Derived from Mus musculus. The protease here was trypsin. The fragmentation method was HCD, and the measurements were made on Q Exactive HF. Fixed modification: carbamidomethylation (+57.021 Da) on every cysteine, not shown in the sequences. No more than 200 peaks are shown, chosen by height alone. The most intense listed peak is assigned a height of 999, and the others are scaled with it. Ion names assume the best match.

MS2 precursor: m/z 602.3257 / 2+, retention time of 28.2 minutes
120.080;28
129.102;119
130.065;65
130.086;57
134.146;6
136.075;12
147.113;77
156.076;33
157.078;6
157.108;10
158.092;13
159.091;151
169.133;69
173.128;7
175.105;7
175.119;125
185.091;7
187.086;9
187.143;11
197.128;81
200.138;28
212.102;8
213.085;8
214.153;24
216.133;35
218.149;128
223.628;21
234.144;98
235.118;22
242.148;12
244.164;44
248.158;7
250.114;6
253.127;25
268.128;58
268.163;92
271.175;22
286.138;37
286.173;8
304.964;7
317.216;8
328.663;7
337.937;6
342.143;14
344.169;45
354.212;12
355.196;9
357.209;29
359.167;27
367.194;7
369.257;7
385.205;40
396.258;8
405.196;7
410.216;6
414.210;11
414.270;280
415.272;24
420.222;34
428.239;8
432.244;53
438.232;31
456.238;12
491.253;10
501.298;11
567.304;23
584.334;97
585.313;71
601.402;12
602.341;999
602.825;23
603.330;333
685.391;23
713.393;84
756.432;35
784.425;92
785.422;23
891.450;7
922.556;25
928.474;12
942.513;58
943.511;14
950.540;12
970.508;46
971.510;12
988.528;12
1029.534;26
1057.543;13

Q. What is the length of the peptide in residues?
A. Length: 10 residues.

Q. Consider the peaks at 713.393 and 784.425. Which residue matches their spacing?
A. Difference 71.032, in line with alanine (A) (residue mass 71.037).

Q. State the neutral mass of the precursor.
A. 1202.637 Da, obtained as 2 × (m/z − 1.00728).

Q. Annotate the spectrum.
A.
147.113 y1
234.144 y2
420.222 y3
491.253 y4
369.257 b3
713.393 b6
784.425 b7
970.508 b8
1057.543 b9
129.102 y1-H2O
130.086 y1-NH3
216.133 y2-H2O
1029.534 y9-H2O
756.432 a7
942.513 a8
159.091 imm. W
785.422 b7 iso1
943.511 a8 iso1
971.510 b8 iso1

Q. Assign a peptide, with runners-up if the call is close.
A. RLVSQEAWSK
Probability correct: 0.99
Not ruled out: nothing close

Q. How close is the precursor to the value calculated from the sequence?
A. Calc. m/z 602.3277, error -3.3 ppm.

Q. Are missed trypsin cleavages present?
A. 1 (after R1).